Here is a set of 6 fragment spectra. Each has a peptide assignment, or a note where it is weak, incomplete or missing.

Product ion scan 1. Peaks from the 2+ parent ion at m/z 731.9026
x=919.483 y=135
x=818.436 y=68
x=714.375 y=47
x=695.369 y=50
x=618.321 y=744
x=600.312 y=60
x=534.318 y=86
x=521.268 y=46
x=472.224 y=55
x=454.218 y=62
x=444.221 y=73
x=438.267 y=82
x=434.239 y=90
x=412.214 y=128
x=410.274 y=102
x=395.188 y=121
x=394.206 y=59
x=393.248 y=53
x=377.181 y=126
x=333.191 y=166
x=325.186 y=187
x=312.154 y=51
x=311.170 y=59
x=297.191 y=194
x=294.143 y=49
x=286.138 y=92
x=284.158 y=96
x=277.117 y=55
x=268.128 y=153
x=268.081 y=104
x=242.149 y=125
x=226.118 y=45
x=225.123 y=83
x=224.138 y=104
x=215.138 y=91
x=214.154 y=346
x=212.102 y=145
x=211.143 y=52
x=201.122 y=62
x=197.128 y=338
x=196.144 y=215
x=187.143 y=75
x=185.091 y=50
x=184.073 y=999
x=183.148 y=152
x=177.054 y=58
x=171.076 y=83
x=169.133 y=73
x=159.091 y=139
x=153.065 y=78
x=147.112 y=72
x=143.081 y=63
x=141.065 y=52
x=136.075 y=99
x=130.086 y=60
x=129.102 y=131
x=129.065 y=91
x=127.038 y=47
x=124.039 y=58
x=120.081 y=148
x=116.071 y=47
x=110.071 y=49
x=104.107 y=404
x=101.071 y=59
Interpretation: QLSTITSIPSTWK picked at isotope +1 (prob. 0.99)
Elemental formula: C66H108N16O21; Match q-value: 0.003; Precursor neutral mass: 1461.791 Da (M+1 peak)
Interpreted peaks: a1 = 101.071, y1-H2O = 129.102, y1-NH3 = 130.086, y1 = 147.112, immonium W = 159.091, a2 = 214.154, b2-H2O = 224.138, b2-NH3 = 225.123, b2 = 242.149, PST-H2O internal = 268.128, PST internal = 286.138, b3-H2O = 311.170, b3-NH3 = 312.154, y2 = 333.191, b4-H2O = 412.214, y3 = 434.239, y4 = 521.268, y5-H2O = 600.312, y5 = 618.321, y7 = 818.436, y8 = 919.483

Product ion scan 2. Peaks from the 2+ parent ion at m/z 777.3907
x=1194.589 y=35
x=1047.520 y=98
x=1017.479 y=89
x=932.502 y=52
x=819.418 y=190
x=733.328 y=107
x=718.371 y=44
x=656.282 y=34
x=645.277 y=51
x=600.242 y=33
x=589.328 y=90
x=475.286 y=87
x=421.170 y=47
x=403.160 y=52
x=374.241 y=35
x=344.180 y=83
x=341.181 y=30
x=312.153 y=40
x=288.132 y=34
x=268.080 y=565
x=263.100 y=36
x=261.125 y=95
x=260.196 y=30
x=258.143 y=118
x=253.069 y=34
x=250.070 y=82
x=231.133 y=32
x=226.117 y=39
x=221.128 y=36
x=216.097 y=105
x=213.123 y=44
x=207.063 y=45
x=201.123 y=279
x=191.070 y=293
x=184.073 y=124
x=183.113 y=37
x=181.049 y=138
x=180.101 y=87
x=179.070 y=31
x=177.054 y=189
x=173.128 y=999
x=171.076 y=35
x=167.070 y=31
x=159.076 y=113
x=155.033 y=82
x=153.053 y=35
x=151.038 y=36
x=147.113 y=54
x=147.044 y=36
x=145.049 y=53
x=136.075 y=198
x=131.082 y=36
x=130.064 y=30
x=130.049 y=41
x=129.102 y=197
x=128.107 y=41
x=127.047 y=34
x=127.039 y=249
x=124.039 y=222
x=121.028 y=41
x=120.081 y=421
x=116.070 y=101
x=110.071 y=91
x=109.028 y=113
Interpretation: TVGTFDITENTNLK picked at isotope +1 (prob. 0.99)
Elemental formula: C67H109N17O25; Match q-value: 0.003; Precursor neutral mass: 1552.767 Da (M+1 peak)
Interpreted peaks: immonium F = 120.081, y1-H2O = 129.102, y1 = 147.113, a2 = 173.128, b2-H2O = 183.113, b2 = 201.123, b3 = 258.143, y2 = 260.196, b4-H2O = 341.181, ITE internal = 344.180, y3 = 374.241, GTFD internal = 421.170, y4 = 475.286, y5 = 589.328, y6 = 718.371, y7 = 819.418, y8 = 932.502, y9 = 1047.520, y10 = 1194.589

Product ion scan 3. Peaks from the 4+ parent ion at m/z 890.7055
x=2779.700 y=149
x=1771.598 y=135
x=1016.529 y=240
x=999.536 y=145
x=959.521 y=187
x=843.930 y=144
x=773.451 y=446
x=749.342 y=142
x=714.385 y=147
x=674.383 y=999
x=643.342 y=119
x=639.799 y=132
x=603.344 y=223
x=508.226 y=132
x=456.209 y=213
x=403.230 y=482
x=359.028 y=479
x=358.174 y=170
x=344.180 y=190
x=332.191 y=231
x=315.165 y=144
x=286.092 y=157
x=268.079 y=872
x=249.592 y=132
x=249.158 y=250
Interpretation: TKAVAGDKEVWITETGWPVSGDSQGDAVASIANAK picked at isotope +1 (prob. 0.85) or something else (prob. 0.15)
Elemental formula: C155H244N42O54; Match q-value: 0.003; Precursor neutral mass: 3558.793 Da (M+1 peak)
Interpreted peaks: y3-NH3 = 315.165, y3 = 332.191, ITE internal = 344.180, y4 = 403.230, PVSGD internal = 456.209, y6 = 603.344, b7 = 643.342, y7 = 674.383, y8 = 773.451, b16^2 = 843.930, y10 = 959.521, b10 = 999.536, y11 = 1016.529

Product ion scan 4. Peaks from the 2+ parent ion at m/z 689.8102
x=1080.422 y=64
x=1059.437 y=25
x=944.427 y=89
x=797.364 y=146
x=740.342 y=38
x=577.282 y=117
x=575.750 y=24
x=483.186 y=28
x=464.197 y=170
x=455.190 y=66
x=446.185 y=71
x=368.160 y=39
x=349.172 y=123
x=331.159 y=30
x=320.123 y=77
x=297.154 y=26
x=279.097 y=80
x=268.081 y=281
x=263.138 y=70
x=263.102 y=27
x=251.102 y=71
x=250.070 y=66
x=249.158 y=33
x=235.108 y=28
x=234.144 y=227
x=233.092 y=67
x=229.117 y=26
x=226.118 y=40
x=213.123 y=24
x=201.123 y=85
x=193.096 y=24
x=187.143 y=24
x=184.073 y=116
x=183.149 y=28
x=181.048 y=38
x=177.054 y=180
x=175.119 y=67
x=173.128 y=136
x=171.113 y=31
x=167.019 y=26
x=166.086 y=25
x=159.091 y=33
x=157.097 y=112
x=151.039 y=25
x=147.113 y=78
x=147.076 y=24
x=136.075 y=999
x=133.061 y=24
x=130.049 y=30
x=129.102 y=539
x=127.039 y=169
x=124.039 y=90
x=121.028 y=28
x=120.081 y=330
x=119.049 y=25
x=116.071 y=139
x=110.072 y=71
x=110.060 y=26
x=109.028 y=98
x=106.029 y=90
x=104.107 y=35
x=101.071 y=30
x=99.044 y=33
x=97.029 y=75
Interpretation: GVYDFGYIDDSK (prob. 0.99)
Elemental formula: C63H87N13O22; Precursor error: -2.2 ppm; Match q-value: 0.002; Precursor neutral mass: 1377.606 Da
Interpreted peaks: immonium F = 120.081, a2 = 129.102, immonium Y = 136.075, y1 = 147.113, b2 = 157.097, ID-CO internal = 201.123, ID internal = 229.117, y2 = 234.144, DF-CO internal = 235.108, YD-CO internal = 251.102, DF internal = 263.102, VY internal = 263.138, YD internal = 279.097, DFG internal = 320.123, y3-H2O = 331.159, y3 = 349.172, FGY internal = 368.160, y4-H2O = 446.185, y4 = 464.197, YDFG internal = 483.186, y5 = 577.282, y6 = 740.342, y7 = 797.364, y8 = 944.427

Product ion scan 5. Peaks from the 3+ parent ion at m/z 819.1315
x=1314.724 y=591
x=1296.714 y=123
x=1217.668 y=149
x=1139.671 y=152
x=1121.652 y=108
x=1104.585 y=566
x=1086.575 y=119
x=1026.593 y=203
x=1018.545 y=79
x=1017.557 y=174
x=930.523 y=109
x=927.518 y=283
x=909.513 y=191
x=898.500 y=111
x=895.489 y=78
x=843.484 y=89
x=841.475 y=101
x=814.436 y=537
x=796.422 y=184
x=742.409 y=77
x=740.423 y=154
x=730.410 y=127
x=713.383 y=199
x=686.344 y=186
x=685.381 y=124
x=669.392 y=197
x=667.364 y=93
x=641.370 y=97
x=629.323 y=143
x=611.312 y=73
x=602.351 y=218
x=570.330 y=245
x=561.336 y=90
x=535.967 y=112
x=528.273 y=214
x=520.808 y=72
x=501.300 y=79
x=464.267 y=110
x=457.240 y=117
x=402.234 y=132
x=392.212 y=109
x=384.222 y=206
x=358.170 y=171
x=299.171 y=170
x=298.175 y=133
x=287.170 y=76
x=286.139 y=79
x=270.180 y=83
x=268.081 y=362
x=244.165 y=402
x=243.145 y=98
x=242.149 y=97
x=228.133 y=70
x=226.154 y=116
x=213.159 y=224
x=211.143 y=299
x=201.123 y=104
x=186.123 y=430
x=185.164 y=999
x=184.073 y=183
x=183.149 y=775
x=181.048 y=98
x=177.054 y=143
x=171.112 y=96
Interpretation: VIGGKDVATGKIPISSSLQTVGTPK picked at isotope +2 (prob. 0.99)
Elemental formula: C108H189N29O35; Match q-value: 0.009; Precursor neutral mass: 2454.373 Da (M+2 peak)
Interpreted peaks: IG internal = 171.112, IP-CO internal = 183.149, a2 = 185.164, GK internal = 186.123, IS internal = 201.123, IP internal = 211.143, b2 = 213.159, y2-H2O = 226.154, IGG internal = 228.133, y5-H2O^2 = 242.149, GGK internal = 243.145, y2 = 244.165, b3 = 270.180, DVA internal = 286.139, TGK internal = 287.170, PIS internal = 298.175, GGKD internal = 358.170, y4-H2O = 384.222, y4 = 402.234, y5 = 501.300, b12-H2O^2 = 561.336, b6 = 570.330, y6 = 602.351, b7 = 669.392, y7-NH3 = 713.383, y7 = 730.410, b8 = 740.423, b9 = 841.475, y8 = 843.484, b10 = 898.500, y9 = 930.523, y10 = 1017.557, b11 = 1026.593, y11-H2O = 1086.575, y11 = 1104.585, b12-H2O = 1121.652, b12 = 1139.671, y12 = 1217.668, y13-H2O = 1296.714, y13 = 1314.724

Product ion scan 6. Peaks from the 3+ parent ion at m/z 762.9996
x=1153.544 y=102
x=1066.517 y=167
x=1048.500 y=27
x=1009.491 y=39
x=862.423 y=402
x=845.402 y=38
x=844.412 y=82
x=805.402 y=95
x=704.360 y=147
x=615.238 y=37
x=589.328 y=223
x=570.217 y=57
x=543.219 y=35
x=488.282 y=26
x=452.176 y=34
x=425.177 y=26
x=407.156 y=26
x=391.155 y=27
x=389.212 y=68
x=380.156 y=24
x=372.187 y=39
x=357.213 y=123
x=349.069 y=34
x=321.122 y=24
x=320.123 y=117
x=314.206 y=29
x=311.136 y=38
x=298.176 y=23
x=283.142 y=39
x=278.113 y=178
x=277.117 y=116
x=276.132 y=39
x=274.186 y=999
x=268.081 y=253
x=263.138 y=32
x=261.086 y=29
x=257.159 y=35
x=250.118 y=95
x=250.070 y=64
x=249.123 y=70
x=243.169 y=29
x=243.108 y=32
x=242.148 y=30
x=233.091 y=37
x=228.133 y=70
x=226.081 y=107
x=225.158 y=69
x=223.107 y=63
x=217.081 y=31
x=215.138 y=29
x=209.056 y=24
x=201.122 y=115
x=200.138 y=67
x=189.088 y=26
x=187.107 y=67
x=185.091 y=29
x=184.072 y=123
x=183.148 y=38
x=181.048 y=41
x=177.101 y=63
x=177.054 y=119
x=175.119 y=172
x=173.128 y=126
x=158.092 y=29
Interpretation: SSYNYFENQSGFGTDTVDVR picked at isotope +1 (prob. 0.60) or SSYNYFEN[+0.9840]QSGFGTDTVDVR (prob. 0.30) or SSYNYFENQ[+0.9840]SGFGTDTVDVR (prob. 0.05)
A deamidated peptide is hard to tell from a heavier isotope of the unmodified one.
Precursor neutral mass: 2285.977 Da (M+1 peak)
Interpreted peaks (top candidate): y1-NH3 = 158.092, TV-CO internal = 173.128, y1 = 175.119, TD-CO internal = 189.088, TV internal = 201.122, TD internal = 217.081, NQ internal = 243.108, FE-CO internal = 249.123, YN-CO internal = 250.118, y2-NH3 = 257.159, y2 = 274.186, FE internal = 277.117, YN internal = 278.113, YF-CO internal = 283.142, YF internal = 311.136, b3-H2O = 320.123, y3-NH3 = 372.187, y3 = 389.212, b4 = 452.176, y4 = 488.282, y5 = 589.328, b5 = 615.238, y6 = 704.360, y7 = 805.402, y8-H2O = 844.412, y8-NH3 = 845.402, y8 = 862.423, y9 = 1009.491, y10-H2O = 1048.500, y10 = 1066.517, y11 = 1153.544

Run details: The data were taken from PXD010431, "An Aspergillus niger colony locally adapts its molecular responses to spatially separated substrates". The material is from Aspergillus niger. The study asks whether a single Aspergillus niger colony adapts its molecular responses locally when different parts of it grow on spatially separated carbon substrates (glucose, wheat bran, sugar beet pulp). Colony sections were profiled by transcriptomics, proteomics and metabolomics; this dataset holds a proteomics run. Sample details: extract: tryptic peptides. Peptides were produced with trypsin as the protease. Measured on Q Exactive.